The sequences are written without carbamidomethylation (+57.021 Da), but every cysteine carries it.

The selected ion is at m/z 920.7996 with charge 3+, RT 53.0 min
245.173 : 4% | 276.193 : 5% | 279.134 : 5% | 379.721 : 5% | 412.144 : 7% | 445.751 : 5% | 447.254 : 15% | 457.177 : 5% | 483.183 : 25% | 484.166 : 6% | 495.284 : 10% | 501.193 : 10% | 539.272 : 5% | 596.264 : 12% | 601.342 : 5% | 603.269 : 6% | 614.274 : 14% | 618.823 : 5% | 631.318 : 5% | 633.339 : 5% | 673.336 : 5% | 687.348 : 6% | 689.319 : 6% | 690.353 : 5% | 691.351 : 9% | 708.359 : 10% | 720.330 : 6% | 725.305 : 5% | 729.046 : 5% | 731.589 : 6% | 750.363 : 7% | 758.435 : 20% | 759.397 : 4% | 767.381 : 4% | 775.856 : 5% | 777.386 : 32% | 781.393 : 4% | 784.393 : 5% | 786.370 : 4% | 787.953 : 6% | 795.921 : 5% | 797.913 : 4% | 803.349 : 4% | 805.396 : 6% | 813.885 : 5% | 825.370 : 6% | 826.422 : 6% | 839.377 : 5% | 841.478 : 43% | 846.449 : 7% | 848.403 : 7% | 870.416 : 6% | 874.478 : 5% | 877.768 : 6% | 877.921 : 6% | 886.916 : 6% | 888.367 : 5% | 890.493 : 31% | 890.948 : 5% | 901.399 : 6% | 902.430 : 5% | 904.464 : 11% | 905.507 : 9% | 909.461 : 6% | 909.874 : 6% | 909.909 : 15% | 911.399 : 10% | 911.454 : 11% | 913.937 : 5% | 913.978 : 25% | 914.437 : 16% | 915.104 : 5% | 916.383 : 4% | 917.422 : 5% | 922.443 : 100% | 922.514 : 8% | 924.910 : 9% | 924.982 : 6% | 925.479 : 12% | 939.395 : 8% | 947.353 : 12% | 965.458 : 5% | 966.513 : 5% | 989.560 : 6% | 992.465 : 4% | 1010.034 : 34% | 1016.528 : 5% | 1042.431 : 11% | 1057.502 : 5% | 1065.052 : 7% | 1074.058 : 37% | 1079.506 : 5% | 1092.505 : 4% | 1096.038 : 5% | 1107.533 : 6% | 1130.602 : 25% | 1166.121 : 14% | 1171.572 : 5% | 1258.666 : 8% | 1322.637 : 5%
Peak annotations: 890.493 [y7], 445.751 [y7++], 989.560 [y8], 495.284 [y8++], 795.921 [y14++], 966.513 [y17++], 1010.034 [y18++], 1074.058 [y19++], 1130.602 [y20++], 1166.121 [y21++], 1258.666 [y23++], 501.193 [b5], 614.274 [b6], 1065.052 [y19-H2O++], 412.144 [b4-H2O], 483.183 [b5-H2O], 484.166 [b5-NH3], 596.264 [b6-H2O], 725.305 [b7-NH3]
Best candidate: EDANALQSELVTGNETVVPFEEIKK
Conf.: 0.90
PTMs: none
Elemental formula: C120H194N30O44
Monoisotopic mass: 2759.3865 Da
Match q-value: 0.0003

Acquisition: Species sampled: Arabidopsis thaliana. The sample: extract: IgG bead affinity purification, in-gel tryptic digest. Proteins were proteolysed with trypsin. Run on maXis.